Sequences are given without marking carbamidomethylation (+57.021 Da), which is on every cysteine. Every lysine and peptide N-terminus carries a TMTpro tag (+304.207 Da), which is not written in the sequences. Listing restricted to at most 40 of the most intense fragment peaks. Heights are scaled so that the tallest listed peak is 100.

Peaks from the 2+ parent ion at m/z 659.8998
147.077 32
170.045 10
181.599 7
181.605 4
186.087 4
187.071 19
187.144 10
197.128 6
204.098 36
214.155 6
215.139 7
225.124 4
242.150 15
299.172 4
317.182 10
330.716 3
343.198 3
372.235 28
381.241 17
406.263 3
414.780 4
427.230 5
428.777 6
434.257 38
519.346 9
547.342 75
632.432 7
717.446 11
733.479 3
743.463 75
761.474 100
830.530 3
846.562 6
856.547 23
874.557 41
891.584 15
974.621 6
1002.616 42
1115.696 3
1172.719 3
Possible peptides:
1. EIITLQLGQ (prob. 99%)
Formula: C53[13C]7H104N12[15N]2O18 | Mass error: +1.7 ppm | Bond coverage: 7 of 8 | Precursor neutral mass: 1317.785 Da | Order not fixed by the main ion series: I3-T4
Assignments: 761.474 (b4); 547.342 (b2); 743.463 (b4-H2O); 1002.616 (b6); 874.557 (b5); 434.257 (b1); 204.098 (y2); 147.077 (y1); 856.547 (b5-H2O); 187.071 (y2-NH3); 242.150 (LQ internal); 317.182 (y3); 187.144 (IT-CO internal); 519.346 (a2); 215.139 (IT internal); 632.432 (a3); 846.562 (a5); 197.128 (IT-H2O internal); 974.621 (a6); 214.155 (LQ-CO internal); 427.230 (y4-H2O); 299.172 (y3-H2O); 186.087 (y2-H2O); 733.479 (a4); 406.263 (a1); 343.198 (TLQ internal); 1115.696 (b7); 1172.719 (b8)

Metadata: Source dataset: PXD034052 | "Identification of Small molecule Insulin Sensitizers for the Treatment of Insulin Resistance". Sample from Mus musculus. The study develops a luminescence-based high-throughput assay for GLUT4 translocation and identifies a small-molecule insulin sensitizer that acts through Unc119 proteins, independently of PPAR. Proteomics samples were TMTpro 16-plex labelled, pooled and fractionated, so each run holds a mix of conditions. Sample details: multiplex: pooled TMTpro-16plex channels of mixed experimental conditions. Proteins were cut into peptides with trypsin. The mass spectrometer used was Orbitrap Eclipse, with HCD as the fragmentation method.